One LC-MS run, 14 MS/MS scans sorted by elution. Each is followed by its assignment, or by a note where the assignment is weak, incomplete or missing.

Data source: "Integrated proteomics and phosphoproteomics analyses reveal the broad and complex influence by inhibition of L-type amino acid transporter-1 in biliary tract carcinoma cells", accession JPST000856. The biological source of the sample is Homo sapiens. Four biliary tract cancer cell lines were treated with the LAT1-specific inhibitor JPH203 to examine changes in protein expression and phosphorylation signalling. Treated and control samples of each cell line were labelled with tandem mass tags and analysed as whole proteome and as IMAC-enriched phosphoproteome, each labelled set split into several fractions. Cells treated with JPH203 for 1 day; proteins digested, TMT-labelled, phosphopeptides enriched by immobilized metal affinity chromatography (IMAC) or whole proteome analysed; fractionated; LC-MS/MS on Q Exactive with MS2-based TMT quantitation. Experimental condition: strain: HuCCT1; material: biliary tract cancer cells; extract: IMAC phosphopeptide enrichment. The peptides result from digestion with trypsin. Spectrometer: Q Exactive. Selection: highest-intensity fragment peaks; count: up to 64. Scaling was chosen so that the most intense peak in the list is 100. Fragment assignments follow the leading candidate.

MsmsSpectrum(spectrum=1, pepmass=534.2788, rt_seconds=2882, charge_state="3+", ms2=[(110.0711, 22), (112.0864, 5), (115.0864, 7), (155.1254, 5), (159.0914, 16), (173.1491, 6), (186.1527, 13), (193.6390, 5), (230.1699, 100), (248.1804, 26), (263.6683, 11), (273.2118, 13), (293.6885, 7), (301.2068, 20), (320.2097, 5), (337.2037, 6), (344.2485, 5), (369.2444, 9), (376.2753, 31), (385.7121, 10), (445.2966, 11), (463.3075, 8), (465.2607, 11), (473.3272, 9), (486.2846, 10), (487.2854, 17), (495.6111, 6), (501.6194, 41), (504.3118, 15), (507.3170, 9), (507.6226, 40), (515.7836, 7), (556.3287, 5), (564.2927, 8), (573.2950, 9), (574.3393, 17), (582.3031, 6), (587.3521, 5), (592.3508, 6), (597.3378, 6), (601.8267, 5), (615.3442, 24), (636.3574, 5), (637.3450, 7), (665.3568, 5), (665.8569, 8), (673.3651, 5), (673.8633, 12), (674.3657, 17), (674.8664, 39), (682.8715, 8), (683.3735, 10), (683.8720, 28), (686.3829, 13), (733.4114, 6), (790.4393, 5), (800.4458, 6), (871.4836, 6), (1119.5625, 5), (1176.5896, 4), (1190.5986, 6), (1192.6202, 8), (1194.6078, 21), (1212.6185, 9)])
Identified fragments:
230.1699	whole tag
501.6194	precursor-H3PO4^3+
376.2753	y1
615.3442	b3
301.2068	b1
574.3393	y3-H2O
487.2854	b2
159.0914	Imm-W
273.2118	a1
686.3829	b4
445.2966	y2-H2O
564.2927	b8-H3PO4^2+
463.3075	y2
597.3378	b3-H2O
592.3508	y3
112.0864	Imm-R-NH3
601.8267	y8-H3PO4^2+
587.3521	a3
Candidates:
- (tmt)-AWQAS(ph)RESK(tmt) | 80%
- (tmt)-AWQASRES(ph)K(tmt) | 15%
Localization is not certain.

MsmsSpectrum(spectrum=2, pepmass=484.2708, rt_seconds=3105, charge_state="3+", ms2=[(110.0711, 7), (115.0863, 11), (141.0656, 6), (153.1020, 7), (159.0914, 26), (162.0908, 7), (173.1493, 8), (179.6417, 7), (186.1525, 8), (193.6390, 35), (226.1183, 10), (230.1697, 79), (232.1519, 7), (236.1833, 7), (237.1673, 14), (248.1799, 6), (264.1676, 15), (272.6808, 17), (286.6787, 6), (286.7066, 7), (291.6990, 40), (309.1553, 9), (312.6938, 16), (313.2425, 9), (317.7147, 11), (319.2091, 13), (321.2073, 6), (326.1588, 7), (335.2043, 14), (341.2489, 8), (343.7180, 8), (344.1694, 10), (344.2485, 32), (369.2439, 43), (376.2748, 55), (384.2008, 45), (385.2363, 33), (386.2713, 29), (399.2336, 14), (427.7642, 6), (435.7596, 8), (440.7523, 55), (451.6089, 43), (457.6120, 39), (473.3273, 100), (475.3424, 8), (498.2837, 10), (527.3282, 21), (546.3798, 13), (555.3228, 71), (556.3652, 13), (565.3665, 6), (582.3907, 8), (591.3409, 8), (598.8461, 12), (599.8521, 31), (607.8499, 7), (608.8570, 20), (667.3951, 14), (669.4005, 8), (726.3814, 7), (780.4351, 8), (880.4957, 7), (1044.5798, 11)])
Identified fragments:
473.3273	y2
230.1697	whole tag
555.3228	b2-NH3
376.2748	y1
440.7523	b5-H3PO4^2+
451.6089	precursor-H3PO4^3+
193.6390	b1^2+
386.2713	b1
159.0914	Imm-W
237.1673	y2^2+
335.2043	b3^2+
399.2336	b4^2+
556.3652	y3-H3PO4
226.1183	internal-PQ
780.4351	b4-NH3
669.4005	b3
880.4957	b5-H3PO4
286.6787	b2^2+
Candidates:
- (tmt)-RWPQT(ph)PK(tmt) | 99%
Matched intensity: 48%
Residues whose order the peaks leave open: none

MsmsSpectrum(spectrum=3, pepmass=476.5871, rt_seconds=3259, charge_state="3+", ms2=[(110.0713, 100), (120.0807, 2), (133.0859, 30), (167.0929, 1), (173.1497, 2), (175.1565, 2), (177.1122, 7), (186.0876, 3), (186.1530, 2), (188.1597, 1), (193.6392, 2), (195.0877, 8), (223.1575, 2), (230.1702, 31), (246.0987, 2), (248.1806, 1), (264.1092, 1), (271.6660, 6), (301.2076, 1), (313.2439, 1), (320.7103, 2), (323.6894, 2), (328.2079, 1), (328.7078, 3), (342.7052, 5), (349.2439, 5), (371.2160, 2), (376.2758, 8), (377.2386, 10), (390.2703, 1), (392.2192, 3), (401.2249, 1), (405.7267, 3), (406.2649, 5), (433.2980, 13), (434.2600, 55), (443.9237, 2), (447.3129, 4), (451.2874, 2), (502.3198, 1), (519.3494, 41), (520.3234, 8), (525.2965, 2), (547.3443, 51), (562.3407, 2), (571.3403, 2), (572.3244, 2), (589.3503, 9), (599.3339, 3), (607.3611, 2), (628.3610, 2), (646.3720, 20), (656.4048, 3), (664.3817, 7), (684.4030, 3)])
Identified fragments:
110.0713	Imm-H
434.2600	b2
547.3443	b3
519.3494	a3
230.1702	whole tag
646.3720	y5-H3PO4
433.2980	y2
377.2386	b1
589.3503	y4-H3PO4
195.0877	internal-HG
376.2758	y1
342.7052	b4^2+
406.2649	a2
349.2439	a1
392.2192	y6-H3PO4^2+
405.7267	b6-H3PO4^2+
684.4030	b4
656.4048	a4
443.9237	precursor-H3PO4^3+
323.6894	y5-H3PO4^2+
120.0807	Imm-F
371.2160	b5^2+
167.0929	internal-HG-CO
502.3198	y3-H2O
Candidates:
- (tmt)-FGLHGS(ph)SGK(tmt) | 98%
Matched intensity: 78%
Residues whose order the peaks leave open: S6-S7

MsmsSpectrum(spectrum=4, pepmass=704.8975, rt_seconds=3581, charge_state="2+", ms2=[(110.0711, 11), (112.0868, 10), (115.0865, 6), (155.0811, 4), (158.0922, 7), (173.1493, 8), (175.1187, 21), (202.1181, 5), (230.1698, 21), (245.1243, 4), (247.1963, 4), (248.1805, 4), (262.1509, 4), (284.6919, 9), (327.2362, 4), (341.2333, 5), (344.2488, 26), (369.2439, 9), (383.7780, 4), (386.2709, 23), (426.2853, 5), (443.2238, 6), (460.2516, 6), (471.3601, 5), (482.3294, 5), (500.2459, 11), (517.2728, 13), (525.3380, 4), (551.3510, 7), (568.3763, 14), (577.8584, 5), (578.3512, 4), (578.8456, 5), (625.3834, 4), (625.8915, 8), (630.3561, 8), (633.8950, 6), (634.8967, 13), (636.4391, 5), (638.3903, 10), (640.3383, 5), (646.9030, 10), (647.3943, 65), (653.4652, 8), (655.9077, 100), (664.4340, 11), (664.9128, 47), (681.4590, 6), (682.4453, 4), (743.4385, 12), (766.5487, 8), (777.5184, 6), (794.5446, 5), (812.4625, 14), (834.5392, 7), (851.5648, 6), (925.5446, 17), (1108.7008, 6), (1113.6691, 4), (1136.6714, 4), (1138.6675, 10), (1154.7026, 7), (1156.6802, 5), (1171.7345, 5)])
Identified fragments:
655.9077	precursor-H3PO4^2+
386.2709	b1
175.1187	y1
230.1698	whole tag
925.5446	y9-H3PO4
812.4625	y8-H3PO4
568.3763	b3-H3PO4
517.2728	y5
743.4385	y7
500.2459	y5-NH3
112.0868	Imm-R-NH3
630.3561	y6
158.0922	y1-NH3
681.4590	b4-H3PO4
460.2516	y4
851.5648	b6-H3PO4
443.2238	y4-NH3
482.3294	b2-NH3
471.3601	a2
426.2853	b6-H3PO4^2+
794.5446	b5-H3PO4
262.1509	y2
155.0811	internal-GP
245.1243	y2-NH3
525.3380	b8-H3PO4^2+
Candidates:
- (tmt)-RLS(ph)IIGPTSR | 99%
Matched intensity: 47%
Residues whose order the peaks leave open: L2-S3, P7-T8

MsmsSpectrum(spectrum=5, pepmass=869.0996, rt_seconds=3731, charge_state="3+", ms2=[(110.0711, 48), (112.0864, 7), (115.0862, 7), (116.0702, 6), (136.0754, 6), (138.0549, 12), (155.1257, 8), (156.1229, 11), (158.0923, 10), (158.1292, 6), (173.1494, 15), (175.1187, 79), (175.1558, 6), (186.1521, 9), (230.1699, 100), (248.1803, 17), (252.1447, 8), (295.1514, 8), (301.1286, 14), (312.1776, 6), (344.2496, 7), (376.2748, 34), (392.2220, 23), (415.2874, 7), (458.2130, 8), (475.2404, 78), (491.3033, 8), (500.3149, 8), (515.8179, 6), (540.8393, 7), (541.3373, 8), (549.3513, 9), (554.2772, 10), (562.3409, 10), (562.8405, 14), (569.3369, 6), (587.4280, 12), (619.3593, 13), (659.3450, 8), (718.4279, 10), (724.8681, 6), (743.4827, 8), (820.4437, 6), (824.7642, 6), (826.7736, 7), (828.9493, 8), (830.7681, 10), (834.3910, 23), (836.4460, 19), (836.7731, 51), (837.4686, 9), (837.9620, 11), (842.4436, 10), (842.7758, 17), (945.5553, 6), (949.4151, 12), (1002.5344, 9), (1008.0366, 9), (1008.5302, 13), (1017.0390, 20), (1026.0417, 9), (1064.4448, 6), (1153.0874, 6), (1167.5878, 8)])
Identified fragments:
230.1699	whole tag
175.1187	y1
475.2404	y3
836.7731	precursor-H3PO4^3+ isotope
110.0711	Imm-H
834.3910	y6
1017.0390	b15-H3PO4^2+
836.4460	precursor-H3PO4^3+
949.4151	y7
587.4280	b1
158.0923	y1-NH3
837.4686	b12-H3PO4^2+
458.2130	y3-NH3
743.4827	b3-H3PO4
295.1514	y2-NH3
112.0864	Imm-R-NH3
312.1776	y2
1064.4448	y8
515.8179	b6-H3PO4^2+
136.0754	Imm-Y
Candidates:
- (tmt)-K(tmt)SS(ph)ISSISGRDDLMDYHR | 35%
- (tmt)-K(tmt)S(ph)SISSISGRDDLMDYHR | 30%
- (tmt)-K(tmt)SSISS(ph)ISGRDDLMDYHR | 20%
- (tmt)-K(tmt)SSIS(ph)SISGRDDLMDYHR | 15%
Localization is not certain.

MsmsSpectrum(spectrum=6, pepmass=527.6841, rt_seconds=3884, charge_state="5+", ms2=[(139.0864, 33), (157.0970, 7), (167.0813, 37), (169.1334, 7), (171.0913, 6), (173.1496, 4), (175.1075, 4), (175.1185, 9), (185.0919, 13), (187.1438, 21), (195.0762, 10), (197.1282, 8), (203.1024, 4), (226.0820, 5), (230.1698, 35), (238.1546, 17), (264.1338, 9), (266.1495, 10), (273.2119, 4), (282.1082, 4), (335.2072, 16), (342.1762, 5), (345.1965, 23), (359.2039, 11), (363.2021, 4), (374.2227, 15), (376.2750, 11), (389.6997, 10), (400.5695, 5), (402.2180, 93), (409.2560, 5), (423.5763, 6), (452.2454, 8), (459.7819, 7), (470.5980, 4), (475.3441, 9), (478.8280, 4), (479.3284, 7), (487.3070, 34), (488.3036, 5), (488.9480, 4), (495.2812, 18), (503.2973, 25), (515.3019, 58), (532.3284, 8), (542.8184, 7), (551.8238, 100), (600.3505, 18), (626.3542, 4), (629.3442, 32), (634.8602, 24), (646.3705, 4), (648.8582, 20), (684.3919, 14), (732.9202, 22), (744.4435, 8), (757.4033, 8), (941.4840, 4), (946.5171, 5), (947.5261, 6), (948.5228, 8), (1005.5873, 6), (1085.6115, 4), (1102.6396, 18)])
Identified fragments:
551.8238	y8^2+
402.2180	b2
515.3019	b3
167.0813	internal-PS-H2O
230.1698	whole tag
487.3070	a3
629.3442	b4
503.2973	y7^2+
634.8602	y10-H3PO4^2+
345.1965	b1
732.9202	y12-H3PO4^2+
600.3505	y9^2+
1102.6396	y8
374.2227	a2
684.3919	y11-H3PO4^2+
185.0919	internal-PS
359.2039	y3
175.1185	y1
197.1282	internal-PV
757.4033	b5
744.4435	internal-PSTTK(tmt)
459.7819	y6^2+
169.1334	internal-PV-CO
157.0970	internal-PS-CO
542.8184	y8-H2O^2+
1005.5873	y7
342.1762	y3-NH3
400.5695	y9^3+
409.2560	y5^2+
941.4840	b7-H2O
203.1024	internal-TT
1085.6115	y8-NH3
175.1075	internal-TT-CO
Candidates:
- (tmt)-DGLNQTTIPVS(ph)PPSTTK(tmt)PSR | 98%
Matched intensity: 70%
Residues whose order the peaks leave open: T6-S11, T16-K17, P18-S19

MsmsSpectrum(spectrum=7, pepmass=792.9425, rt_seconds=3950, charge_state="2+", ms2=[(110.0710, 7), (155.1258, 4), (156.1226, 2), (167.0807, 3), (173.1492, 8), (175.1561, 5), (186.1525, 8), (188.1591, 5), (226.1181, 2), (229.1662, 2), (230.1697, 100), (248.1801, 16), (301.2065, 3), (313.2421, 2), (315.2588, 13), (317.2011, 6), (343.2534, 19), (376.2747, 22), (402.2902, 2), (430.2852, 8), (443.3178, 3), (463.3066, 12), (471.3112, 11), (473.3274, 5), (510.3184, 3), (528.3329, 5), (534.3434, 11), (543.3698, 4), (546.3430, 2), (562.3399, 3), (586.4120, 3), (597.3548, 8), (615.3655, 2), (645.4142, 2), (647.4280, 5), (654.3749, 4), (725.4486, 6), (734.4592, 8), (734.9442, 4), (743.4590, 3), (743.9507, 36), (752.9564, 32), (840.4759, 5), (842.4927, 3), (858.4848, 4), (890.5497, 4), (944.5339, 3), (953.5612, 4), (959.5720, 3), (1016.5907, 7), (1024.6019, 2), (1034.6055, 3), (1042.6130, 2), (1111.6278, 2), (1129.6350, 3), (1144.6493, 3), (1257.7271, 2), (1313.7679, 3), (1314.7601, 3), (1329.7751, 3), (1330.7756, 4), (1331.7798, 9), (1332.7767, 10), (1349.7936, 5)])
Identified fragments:
230.1697	whole tag
743.9507	precursor-H3PO4^2+
376.2747	y1
343.2534	b1
315.2588	a1
463.3066	y2
534.3434	y3
471.3112	b2
734.4592	y5
597.3548	b4-H3PO4
1016.5907	y9-H3PO4
647.4280	y4
528.3329	b3
840.4759	b7-H3PO4
654.3749	b5-H3PO4
953.5612	b8-H3PO4
890.5497	y7
1144.6493	y10-H3PO4
959.5720	y8-H3PO4
510.3184	b3-H2O
443.3178	a2
1024.6019	b9-H3PO4
1111.6278	b10-H3PO4
Candidates:
- (tmt)-LQGS(ph)GVSLASK(tmt) | 98%
Matched intensity: 58%
Residues whose order the peaks leave open: G5-V6

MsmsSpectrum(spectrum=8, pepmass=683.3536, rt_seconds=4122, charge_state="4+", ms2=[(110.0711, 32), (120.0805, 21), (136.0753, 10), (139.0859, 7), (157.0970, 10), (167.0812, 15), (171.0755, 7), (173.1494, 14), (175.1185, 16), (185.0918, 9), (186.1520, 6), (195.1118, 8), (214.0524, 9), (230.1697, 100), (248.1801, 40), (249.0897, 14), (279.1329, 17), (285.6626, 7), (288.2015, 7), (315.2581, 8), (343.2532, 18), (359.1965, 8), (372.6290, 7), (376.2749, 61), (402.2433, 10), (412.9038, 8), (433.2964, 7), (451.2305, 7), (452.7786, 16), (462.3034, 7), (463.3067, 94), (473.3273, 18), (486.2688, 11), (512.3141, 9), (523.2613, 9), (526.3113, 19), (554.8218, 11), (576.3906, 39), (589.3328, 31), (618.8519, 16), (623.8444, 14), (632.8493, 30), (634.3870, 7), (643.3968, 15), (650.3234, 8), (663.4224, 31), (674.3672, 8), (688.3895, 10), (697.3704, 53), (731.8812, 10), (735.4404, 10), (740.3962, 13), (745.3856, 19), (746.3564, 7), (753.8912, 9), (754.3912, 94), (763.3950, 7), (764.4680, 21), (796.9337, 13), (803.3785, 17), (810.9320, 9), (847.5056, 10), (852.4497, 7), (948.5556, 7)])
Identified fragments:
230.1697	whole tag
463.3067	y2
754.3912	b10-H3PO4^2+
376.2749	y1
697.3704	b9-H3PO4^2+
576.3906	y3
663.4224	y4
589.3328	b7-H3PO4^2+
632.8493	b8-H3PO4^2+
764.4680	y5
120.0805	Imm-F
526.3113	b5^2+
803.3785	b10^2+
452.7786	b4^2+
249.0897	internal-TM(ox)
554.8218	b6^2+
847.5056	y6-CH4SO
810.9320	b11-H3PO4^2+
746.3564	b9^2+
948.5556	y7-CH4SO
Candidates:
- (tmt)-K(tmt)ETSFGS(ph)SENITM(ox)TSLSK(tmt) | 90%
- (tmt)-K(tmt)ETSFGSS(ph)ENITM(ox)TSLSK(tmt) | 10%
Localization is not certain.
Matched intensity: 57%
Residues whose order the peaks leave open: K1-S4, S7-E9, I11-M13

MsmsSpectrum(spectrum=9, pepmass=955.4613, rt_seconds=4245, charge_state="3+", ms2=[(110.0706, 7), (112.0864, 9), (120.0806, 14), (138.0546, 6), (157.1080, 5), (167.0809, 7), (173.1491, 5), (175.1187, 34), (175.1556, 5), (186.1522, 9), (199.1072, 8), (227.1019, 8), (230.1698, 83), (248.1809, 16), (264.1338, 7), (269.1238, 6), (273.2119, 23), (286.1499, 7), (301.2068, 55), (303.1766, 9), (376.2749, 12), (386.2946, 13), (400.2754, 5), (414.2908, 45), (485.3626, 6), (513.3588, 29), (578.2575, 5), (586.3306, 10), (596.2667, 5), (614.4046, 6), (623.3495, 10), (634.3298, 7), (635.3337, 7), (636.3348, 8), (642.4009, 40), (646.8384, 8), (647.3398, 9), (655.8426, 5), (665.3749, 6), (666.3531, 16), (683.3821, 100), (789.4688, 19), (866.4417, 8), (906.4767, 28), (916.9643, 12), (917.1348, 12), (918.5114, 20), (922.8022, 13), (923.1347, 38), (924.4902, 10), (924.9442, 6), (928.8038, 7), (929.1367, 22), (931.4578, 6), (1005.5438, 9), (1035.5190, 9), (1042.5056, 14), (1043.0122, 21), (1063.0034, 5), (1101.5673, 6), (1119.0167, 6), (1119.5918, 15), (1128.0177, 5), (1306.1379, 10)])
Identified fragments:
683.3821	y6
230.1698	whole tag
301.2068	b1
414.2908	b2
642.4009	b4
923.1347	precursor-H3PO4^3+ isotope
175.1187	y1
513.3588	b3
906.4767	y9-H3PO4
273.2119	a1
1043.0122	b17-H3PO4^2+ isotope
918.5114	b6
789.4688	b5
666.3531	y6-NH3
1119.5918	b8
120.0806	Imm-F
1042.5056	b17-H3PO4^2+
922.8022	precursor-H3PO4^3+
386.2946	a2
586.3306	y5
1005.5438	b7
647.3398	y12-H3PO4^2+ isotope
112.0864	Imm-R-NH3
1035.5190	y10-H3PO4
303.1766	y2
227.1019	internal-PE
646.8384	y12-H3PO4^2+
199.1072	internal-PE-CO
866.4417	b13^2+
286.1499	y2-NH3
485.3626	a3
665.3749	y6-H2O
924.9442	y17-H3PO4^2+
1101.5673	b8-H2O
614.4046	a4
1063.0034	y19-H3PO4^2+
157.1080	y1-H2O
Candidates:
- (tmt)-ALVEFESNPEETREPGS(ph)PPSVQR | 98%
Matched intensity: 77%
Residues whose order the peaks leave open: P9-R13, E14-S17, P19-V21

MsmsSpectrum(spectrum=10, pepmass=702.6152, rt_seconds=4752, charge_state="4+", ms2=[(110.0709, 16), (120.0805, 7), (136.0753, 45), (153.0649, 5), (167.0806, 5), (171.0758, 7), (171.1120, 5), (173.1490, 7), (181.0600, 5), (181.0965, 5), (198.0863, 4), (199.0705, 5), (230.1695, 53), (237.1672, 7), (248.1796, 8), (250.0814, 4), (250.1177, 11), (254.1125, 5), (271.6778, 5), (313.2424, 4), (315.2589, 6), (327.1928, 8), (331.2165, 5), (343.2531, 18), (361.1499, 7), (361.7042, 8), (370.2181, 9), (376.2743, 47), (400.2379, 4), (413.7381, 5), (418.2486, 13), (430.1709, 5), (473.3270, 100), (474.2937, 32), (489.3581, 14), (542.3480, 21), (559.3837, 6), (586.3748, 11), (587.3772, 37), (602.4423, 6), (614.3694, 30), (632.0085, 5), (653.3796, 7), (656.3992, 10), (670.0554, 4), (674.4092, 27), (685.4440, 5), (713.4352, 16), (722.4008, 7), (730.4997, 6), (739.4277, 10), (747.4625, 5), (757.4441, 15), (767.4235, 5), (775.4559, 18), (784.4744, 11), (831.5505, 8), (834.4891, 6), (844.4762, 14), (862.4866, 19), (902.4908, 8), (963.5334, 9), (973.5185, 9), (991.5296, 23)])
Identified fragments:
230.1695	whole tag
376.2743	y1
614.3694	b4
713.4352	b5
110.0709	Imm-H
489.3581	y2
418.2486	b2
784.4744	b6
586.3748	a4
831.5505	y5
730.4997	y4
602.4423	y3
331.2165	b1
685.4440	a5
400.2379	b2-H2O
Candidates:
- (tmt)-TSPVVAPTSEPS(ph)S(ph)PLHTQLLK(tmt) | 30%
- (tmt)-TSPVVAPTS(ph)EPSS(ph)PLHTQLLK(tmt) | 20%
- (tmt)-TSPVVAPT(ph)SEPSS(ph)PLHTQLLK(tmt) | 20%
- (tmt)-TSPVVAPT(ph)S(ph)EPSSPLHTQLLK(tmt) | 10%
Localization is not certain.

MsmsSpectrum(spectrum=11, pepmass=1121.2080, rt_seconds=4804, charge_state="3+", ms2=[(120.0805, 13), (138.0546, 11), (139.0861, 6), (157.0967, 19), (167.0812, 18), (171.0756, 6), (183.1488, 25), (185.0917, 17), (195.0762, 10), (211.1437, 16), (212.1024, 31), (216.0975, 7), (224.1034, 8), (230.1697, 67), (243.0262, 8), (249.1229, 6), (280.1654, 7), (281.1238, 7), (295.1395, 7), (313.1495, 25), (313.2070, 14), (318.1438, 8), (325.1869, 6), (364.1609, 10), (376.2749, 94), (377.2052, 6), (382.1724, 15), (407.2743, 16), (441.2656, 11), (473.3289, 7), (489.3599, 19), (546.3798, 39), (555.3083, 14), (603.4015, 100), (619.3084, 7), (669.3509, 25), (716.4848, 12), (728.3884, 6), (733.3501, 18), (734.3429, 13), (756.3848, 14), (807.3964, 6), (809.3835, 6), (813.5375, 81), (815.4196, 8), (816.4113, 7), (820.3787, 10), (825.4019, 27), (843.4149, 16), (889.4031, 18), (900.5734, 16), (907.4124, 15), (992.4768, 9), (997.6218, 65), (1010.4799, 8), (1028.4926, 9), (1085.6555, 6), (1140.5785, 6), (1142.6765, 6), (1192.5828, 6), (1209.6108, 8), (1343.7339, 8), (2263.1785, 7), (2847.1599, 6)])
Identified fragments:
603.4015	y4
376.2749	y1
813.5375	y6
230.1697	whole tag
997.6218	y8
546.3798	y3
212.1024	internal-PN
183.1488	internal-PL-CO
669.3509	b4-CH4SO
313.1495	internal-PNT
489.3599	y2
157.0967	internal-SP-CO
889.4031	b6-H2O
733.3501	b4
167.0812	internal-SP-H2O
185.0917	internal-SP
900.5734	y7
211.1437	internal-PL
843.4149	b6-CH4SO
407.2743	y6^2+
907.4124	b6
555.3083	b3-CH4SO
756.3848	b5-CH4SO
120.0805	Imm-F
716.4848	y5
441.2656	b2-CH4SO
820.3787	b5
1343.7339	y12
295.1395	internal-PNT-H2O
216.0975	internal-NT
619.3084	b3
325.1869	internal-PLGG
377.2052	b1
1140.5785	b9-CH4SO
249.1229	internal-FT
Candidates:
- (tmt)-M(ox)QNNSSPSIS(ph)PNTSFTSDGSPSPLGGIK(tmt) | 60%
- (tmt)-M(ox)QNNSSPS(ph)ISPNTSFTSDGSPSPLGGIK(tmt) | 20%
- (tmt)-M(ox)QNNSSPSISPNTS(ph)FTSDGSPSPLGGIK(tmt) | 5%
Localization is not certain.

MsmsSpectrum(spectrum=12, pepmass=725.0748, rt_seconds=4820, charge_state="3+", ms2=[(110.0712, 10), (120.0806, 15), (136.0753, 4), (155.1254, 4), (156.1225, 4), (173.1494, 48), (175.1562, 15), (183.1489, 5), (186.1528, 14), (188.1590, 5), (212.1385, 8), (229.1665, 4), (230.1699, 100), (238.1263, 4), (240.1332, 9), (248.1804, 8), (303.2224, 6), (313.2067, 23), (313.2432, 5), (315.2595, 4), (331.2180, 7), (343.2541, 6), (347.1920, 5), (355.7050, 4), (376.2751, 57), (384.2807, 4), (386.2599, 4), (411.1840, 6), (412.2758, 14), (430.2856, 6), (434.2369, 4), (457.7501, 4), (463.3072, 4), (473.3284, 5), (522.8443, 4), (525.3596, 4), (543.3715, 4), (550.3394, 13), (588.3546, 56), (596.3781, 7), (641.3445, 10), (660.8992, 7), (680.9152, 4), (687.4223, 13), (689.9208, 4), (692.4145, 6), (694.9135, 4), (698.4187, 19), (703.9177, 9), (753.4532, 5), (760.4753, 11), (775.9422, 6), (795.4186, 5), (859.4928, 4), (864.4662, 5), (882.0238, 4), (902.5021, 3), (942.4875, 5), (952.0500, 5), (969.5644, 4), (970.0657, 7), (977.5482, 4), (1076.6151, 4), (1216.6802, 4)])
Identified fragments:
230.1699	whole tag
376.2751	y1
588.3546	y3
120.0806	Imm-F
412.2758	b2-H2O
687.4223	y4
331.2180	b1
596.3781	y6^2+
660.8992	y7^2+
692.4145	precursor-H3PO4^3+
430.2856	b2
303.2224	a1
543.3715	b3
694.9135	b8-H3PO4^2+
522.8443	y5^2+
525.3596	b3-H2O
Candidates:
- (tmt)-TVIT(ph)EEFK(tmt)VPDK(tmt) | 80%
- (tmt)-T(ph)VITEEFK(tmt)VPDK(tmt) | 20%
Localization is not certain.

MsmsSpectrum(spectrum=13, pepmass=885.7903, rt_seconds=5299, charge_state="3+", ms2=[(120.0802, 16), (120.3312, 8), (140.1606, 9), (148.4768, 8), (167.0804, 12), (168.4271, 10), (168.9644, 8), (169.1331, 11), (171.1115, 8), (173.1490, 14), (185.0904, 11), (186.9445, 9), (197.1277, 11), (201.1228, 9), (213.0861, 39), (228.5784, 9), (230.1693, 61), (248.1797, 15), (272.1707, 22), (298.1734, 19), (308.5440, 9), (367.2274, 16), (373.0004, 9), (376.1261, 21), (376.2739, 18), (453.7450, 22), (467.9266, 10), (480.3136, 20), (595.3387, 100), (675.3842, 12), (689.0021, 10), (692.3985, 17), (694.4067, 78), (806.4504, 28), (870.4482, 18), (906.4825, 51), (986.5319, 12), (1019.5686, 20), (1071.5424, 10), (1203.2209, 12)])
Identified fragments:
595.3387	b3
694.4067	b4
230.1693	whole tag
906.4825	b6
213.0861	internal-PD
453.7450	b6^2+
272.1707	y2
376.1261	internal-T(ph)PP
480.3136	b2
1019.5686	b7
298.1734	b3^2+
870.4482	y8-CH4SO
367.2274	b1
185.0904	internal-PD-CO
169.1331	internal-VP-CO
197.1277	internal-VP
Candidates:
- (tmt)-HLDVPDIIIT(ph)PPTPTGM(ox)M(ox)LPR | 55%
- (tmt)-HLDVPDIIITPPT(ph)PTGM(ox)M(ox)LPR | 20%
- (tmt)-HLDVPDIIITPPTPT(ph)GM(ox)M(ox)LPR | 15%
Localization is not certain.

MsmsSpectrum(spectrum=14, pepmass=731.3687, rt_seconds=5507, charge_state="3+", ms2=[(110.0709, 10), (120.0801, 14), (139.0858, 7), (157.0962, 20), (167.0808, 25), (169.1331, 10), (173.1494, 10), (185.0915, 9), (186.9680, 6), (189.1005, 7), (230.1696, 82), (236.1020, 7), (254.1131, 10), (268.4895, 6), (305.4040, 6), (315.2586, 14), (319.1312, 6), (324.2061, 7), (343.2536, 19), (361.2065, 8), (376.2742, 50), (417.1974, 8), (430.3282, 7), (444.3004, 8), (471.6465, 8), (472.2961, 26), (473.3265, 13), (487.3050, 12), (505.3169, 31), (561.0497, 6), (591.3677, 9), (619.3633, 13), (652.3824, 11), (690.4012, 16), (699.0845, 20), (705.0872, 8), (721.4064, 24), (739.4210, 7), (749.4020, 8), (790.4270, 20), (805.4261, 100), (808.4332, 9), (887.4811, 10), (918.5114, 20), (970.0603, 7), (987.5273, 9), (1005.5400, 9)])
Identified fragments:
805.4261	b5
230.1696	whole tag
376.2742	y1
505.3169	y2
472.2961	b2
167.0808	internal-SP-H2O
721.4064	y4-H3PO4
157.0962	internal-SP-CO
918.5114	b6
343.2536	b1
690.4012	b4
315.2586	a1
120.0801	Imm-F
619.3633	b3
487.3050	y2-H2O
652.3824	y3
1005.5400	b7
591.3677	a3
185.0915	internal-SP
808.4332	y5-H3PO4
987.5273	b7-H2O
361.2065	y4-H3PO4^2+
444.3004	a2
Candidates:
- (tmt)-IEFADLSPSPSS(ph)FEK(tmt) | 40%
- (tmt)-IEFADLSPSPS(ph)SFEK(tmt) | 30%
- (tmt)-IEFADLSPS(ph)PSSFEK(tmt) | 25%
Localization is not certain.